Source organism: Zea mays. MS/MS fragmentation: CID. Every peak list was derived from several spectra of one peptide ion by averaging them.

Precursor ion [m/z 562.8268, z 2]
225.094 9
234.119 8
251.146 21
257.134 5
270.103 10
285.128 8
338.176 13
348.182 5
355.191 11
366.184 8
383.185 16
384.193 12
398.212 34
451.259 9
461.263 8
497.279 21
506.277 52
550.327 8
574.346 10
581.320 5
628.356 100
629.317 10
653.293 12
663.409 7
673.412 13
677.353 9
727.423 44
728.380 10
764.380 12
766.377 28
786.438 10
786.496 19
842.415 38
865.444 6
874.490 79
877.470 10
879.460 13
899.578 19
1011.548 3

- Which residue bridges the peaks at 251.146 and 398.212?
  Delta = 147.066; match: phenylalanine (F) (residue mass 147.068).

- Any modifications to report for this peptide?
  No modification to report.

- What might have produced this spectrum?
  IHFVPGDIVK [99%]

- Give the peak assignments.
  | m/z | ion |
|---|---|
| 251.146 | b2 |
| 257.134 | internal-HF-CO |
| 270.103 | internal-PGD |
| 285.128 | internal-HF |
| 383.185 | internal-PGDI |
| 384.193 | internal-HFV |
| 398.212 | b3 |
| 497.279 | b4 |
| 506.277 | y9^2 |
| 628.356 | y6 |
| 727.423 | y7 |
| 766.377 | b7 |
| 874.490 | y8 |
| 879.460 | b8 |
| 1011.548 | y9 |

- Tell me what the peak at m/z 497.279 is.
  The annotation at m/z 497.279 is b4, which stands for the first 4 residues (IHFV), charge 1+.